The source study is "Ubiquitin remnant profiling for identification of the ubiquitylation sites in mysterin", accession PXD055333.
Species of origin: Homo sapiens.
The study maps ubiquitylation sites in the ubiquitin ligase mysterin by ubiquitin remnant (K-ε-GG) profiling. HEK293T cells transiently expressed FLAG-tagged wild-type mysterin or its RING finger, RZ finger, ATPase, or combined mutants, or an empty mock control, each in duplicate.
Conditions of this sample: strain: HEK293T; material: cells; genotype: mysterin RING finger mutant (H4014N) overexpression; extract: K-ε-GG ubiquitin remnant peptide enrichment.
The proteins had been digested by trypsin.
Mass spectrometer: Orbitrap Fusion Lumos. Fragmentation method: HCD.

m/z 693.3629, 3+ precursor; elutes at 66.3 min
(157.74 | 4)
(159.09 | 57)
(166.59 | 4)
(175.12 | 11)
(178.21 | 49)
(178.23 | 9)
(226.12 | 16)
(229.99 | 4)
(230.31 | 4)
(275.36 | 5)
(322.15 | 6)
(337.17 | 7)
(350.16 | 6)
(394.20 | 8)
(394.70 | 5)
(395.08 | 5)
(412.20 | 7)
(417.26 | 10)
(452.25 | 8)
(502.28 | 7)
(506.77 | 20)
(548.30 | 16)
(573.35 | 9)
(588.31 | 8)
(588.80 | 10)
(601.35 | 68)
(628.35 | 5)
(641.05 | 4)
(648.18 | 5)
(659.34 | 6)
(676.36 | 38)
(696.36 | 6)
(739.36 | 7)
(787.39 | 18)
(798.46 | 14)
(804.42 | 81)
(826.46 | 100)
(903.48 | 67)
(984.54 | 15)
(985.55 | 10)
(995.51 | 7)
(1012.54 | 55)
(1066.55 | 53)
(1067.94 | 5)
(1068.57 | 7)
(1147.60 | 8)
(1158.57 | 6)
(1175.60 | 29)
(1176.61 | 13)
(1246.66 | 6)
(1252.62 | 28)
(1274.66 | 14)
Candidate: RPTFVPQWYVQQMK[+114.0429]R [confident, 99%]
PTMs: a diglycine remnant of ubiquitin on K14
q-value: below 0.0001
From protein: Zinc finger CCCH-type antiviral protein 1 (ZC3HAV1, Q7Z2W4)
Ion assignments: Imm-W (159.09); y1 (175.12); internal PQ (226.12); y5-NH3²⁺ (394.20); internal PQW (412.20); y2 (417.26); y6²⁺ (452.25); b4 (502.28); b8²⁺ (506.77); y3 (548.30); a5 (573.35); b9²⁺ (588.31); b5 (601.35); y4 (676.36); y5-NH3 (787.39); a7 (798.46); y5 (804.42); b7 (826.46); y6 (903.48); a8 (984.54); b8-NH3 (995.51); b8 (1012.54); y7 (1066.55); a9 (1147.60); b9-NH3 (1158.57); b9 (1175.60); y8 (1252.62); b10 (1274.66)